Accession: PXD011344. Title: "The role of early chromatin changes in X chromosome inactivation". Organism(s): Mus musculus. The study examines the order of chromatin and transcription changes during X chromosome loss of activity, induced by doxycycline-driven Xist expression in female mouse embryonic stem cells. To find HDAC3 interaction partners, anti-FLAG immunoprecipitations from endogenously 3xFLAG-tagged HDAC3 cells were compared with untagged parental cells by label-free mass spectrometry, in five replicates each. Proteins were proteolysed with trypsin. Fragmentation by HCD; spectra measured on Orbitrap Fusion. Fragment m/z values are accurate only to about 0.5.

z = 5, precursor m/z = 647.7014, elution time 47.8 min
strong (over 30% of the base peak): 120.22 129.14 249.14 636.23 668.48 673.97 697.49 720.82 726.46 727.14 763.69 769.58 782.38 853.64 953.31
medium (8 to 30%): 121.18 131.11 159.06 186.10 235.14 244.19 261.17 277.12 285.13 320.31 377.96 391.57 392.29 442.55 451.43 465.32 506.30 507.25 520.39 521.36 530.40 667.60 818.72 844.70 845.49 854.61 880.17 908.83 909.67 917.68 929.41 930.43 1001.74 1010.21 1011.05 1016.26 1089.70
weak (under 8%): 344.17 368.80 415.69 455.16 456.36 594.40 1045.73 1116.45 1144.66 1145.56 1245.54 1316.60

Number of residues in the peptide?
Length: 26 residues.

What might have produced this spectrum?
#1 FEKDFDFESANAQFNKEEIDREFHNK | secure, 99%

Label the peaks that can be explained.
y2 at 261.17, y2^2+ at 131.11, y6^2+ at 415.69, y9^2+ at 594.40, y10 at 1316.60, y13^2+ at 853.64, y14^2+ at 917.68, y15^2+ at 953.31, y16^2+ at 1010.21, y16^3+ at 673.97, y17^2+ at 1045.73, y17^3+ at 697.49, y19^3+ at 769.58, y20^3+ at 818.72, b2 at 277.12, b4 at 520.39, b6 at 782.38, b7 at 929.41, b7^2+ at 465.32, y1-H2O at 129.14, y2-NH3 at 244.19, y19-H2O^2+ at 1144.66, a2 at 249.14, y18^3+ or b18^3+ at 726.46, F immonium at 120.22, b7 13C at 930.43

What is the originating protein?
Protein LSM14 homolog A (Lsm14a, Q8K2F8), residues 291 to 316.

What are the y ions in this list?
y2, y6, y9, y10, y13, y14, y15, y16, y17, y19 and y20.

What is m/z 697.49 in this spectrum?
At m/z 697.49: y17^3+, corresponding to the last 17 residues (ANAQFNKEEIDREFHNK), charge 3+.

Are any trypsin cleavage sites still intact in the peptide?
Cleavage did not occur after K3, K16 and R21; the total is 3.